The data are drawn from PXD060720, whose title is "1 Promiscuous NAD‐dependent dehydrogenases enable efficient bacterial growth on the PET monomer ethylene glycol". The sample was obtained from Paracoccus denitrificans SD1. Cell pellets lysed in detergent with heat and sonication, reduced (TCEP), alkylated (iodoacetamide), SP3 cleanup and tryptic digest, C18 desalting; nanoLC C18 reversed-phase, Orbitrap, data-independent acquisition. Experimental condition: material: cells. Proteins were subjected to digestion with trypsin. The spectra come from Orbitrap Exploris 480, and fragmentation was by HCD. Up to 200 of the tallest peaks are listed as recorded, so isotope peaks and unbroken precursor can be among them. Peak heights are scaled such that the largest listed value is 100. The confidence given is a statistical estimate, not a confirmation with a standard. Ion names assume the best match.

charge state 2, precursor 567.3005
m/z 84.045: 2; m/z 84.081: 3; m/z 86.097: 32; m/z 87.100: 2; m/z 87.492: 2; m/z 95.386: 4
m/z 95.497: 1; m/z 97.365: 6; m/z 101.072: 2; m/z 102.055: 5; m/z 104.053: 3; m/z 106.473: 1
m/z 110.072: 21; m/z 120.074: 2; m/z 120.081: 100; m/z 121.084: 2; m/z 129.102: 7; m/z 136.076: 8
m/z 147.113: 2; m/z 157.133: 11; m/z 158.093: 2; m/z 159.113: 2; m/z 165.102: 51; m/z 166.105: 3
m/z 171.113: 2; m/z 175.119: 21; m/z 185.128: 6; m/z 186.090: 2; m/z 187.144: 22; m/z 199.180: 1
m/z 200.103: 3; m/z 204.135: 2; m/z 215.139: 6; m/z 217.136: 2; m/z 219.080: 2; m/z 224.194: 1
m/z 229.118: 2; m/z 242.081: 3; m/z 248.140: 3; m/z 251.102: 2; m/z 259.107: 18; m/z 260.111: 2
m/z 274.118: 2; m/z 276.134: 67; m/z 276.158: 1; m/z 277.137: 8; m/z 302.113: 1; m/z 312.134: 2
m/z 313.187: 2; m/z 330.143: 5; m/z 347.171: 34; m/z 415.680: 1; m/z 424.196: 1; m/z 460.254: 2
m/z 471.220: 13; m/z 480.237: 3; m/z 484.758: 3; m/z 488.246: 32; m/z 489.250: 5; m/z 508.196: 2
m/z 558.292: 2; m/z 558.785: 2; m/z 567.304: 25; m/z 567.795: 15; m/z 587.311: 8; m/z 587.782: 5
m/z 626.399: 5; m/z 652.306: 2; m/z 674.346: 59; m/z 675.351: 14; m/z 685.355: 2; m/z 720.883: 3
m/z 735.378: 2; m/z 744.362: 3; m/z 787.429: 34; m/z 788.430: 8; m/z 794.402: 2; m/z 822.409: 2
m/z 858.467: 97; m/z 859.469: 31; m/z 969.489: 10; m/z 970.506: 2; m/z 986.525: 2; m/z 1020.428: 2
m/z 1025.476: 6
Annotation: 175.119 y1 | 488.246 y4 | 587.311 y5 | 674.346 y6 | 787.429 y7 | 858.467 y8 | 986.525 y9 | 276.134 b2 | 347.171 b3 | 460.254 b4 | 158.093 y1-NH3 | 471.220 y4-NH3 | 484.758 y9-H2O(2+) | 259.107 b2-NH3 | 330.143 b3-NH3 | 248.140 a2 | 558.292 precursor-H2O(2+) | 558.785 precursor-NH3(2+) | 567.304 precursor(2+) | 157.133 int(AI-CO) | 185.128 int(AI) | 200.103 int(QA) | 313.187 int(QAI) | 84.045 immonium E-H2O | 86.097 immonium L/I | 101.072 immonium Q | 102.055 immonium E | 120.081 immonium F | 87.100 immonium L/I 13C | 121.084 immonium F 13C | 260.111 b2-NH3 13C | 277.137 b2 13C | 489.250 y4 13C | 675.351 y6 13C | 788.430 y7 13C | 859.469 y8 13C
First choice: FQAISVPSER [0.99]
Monoisotopic mass: 1132.5877 Da; Share of listed intensity explained: 74%; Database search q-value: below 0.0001; Source protein: Monooxygenase, FAD-binding protein (Pden_0546, A1AZG4); Residues: 67-76; Organism: Paracoccus denitrificans; Neutral mass: 1132.586 Da; Stretches of unproven order: P7-E9